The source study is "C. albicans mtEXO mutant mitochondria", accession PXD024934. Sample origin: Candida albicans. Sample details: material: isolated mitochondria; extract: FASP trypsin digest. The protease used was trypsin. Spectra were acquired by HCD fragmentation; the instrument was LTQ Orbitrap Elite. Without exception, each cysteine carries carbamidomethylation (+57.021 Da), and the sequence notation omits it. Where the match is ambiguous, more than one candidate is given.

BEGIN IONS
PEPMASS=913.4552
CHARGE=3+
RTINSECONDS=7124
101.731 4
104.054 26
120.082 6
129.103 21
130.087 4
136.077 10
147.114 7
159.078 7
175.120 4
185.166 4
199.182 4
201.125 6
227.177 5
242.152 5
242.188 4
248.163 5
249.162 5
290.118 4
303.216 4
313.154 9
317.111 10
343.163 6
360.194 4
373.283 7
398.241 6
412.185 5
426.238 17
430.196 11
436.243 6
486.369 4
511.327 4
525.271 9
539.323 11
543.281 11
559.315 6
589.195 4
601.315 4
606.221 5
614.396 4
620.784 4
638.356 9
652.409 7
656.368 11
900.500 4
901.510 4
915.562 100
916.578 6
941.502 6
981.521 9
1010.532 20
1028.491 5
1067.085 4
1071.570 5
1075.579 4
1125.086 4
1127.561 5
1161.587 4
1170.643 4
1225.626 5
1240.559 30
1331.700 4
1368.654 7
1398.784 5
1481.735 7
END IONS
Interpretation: TGMSNDLPTNLILKPQGEFMDSTTK
Probability correct: 0.90
Mods: none; Matched intensity: 43%; Backbone bonds with an ion: 10 of 24; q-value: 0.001; Protein match: Pet127p (PET127, A0A1D8PF16); Protein positions: 279-303; Protein's organism: Candida albicans; Cleavage: one end was not made by the enzyme
Ion assignments: 147.114 y1+ +K, 248.163 y2+ +T, 436.243 y4+ +ST, 1240.559 y11+, 620.784 y11++, 1368.654 y12+ +K, 1481.735 y13+ +L, 1010.532 y18++, 159.078 b2+ +TG, 290.118 b3+ +M, 606.221 b6+ +SND, 129.103 y1-H2O+, 130.087 y1-NH3+, 589.195 b6-NH3+, 313.154 int(PTN), 317.111 int(SND), 343.163 int(NDL), 412.185 int(PQGE), 426.238 int(LPTN), 430.196 int(SNDL), 539.323 int(PTNLI), 652.409 int(PTNLIL), 104.054 immonium M, 120.082 immonium F